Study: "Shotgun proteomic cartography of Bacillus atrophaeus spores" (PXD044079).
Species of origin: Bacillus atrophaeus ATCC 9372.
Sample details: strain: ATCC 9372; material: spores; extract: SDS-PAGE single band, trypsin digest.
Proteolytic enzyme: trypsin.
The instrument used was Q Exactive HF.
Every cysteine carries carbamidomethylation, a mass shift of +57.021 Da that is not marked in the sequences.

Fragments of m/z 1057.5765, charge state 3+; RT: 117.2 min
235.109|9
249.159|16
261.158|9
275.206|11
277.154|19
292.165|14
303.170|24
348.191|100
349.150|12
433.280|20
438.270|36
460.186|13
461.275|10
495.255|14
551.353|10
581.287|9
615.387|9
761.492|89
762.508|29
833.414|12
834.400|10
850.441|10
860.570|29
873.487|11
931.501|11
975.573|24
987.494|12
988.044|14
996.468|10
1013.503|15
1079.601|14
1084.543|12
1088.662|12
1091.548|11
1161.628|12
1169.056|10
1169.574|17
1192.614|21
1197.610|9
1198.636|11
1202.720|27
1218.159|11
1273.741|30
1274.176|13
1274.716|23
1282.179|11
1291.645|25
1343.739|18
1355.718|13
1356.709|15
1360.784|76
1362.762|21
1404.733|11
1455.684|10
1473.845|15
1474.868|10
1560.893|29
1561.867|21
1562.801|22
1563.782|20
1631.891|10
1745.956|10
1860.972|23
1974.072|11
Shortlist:
1. IAYLFQNYALIDNASISANLDVPLIYKK	confident
Modifications: none
Theoretical neutral mass: 3169.7063 Da
Precursor mass error: +0.4 ppm
Bond coverage: 22 of 27
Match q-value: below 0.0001
Source protein: ABC transporter domain-containing protein (BATR1942_20275, A0ABM5M4A2)
Taxon: Bacillus atrophaeus
Order not shown by the fragments: I1-Y3, N13-A14, P23-L24
Ions assigned:
348.191	b3
761.492	y6
1360.784	y12
438.270	y3
1273.741	y11
860.570	y7
1560.893	y14
1202.720	y10
975.573	y8
1860.972	y17
433.280	a4
277.154	int. YL
1343.739	y12-NH3
249.159	int. YL-CO
1013.503	b8
1473.845	y13
292.165	int. YK
1079.601	y20^2
495.255	int. AYLF
1355.718	y24^2
1084.543	b9
1088.662	y9
349.150	int. NYA
833.414	b7-NH3
1974.072	y18
1282.179	y23^2
1218.159	y22^2
275.206	y2
873.487	y16^2
850.441	b7
551.353	y4
1745.956	y16
996.468	b8-NH3
461.275	b4
261.158	int. LF
1197.610	b10
615.387	int. PLIYK
235.109	int. AY